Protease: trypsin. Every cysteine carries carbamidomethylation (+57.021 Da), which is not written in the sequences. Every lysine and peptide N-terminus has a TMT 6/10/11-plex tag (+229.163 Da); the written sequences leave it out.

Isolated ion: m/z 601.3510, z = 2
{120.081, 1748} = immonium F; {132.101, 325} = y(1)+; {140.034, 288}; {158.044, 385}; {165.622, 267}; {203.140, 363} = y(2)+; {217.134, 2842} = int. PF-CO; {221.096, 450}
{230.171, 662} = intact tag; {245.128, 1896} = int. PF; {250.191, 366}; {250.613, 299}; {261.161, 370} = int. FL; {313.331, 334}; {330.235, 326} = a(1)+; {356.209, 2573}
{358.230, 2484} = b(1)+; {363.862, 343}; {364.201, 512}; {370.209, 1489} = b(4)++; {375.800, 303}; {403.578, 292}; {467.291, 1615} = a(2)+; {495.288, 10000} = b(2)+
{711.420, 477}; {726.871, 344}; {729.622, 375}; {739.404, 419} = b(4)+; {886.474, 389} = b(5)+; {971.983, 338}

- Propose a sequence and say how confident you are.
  {"QHPFFLAL": "99%"}

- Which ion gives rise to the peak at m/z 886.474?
  The signal at m/z 886.474 is annotated b(5)+: the first 5 residues (QHPFF), charge 1+.

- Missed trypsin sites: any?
  The peptide contains none.

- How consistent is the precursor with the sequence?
  From the calculated m/z, 601.3502, an error of +1.4 ppm follows.

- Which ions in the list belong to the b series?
  b1, b2, b4 and b5.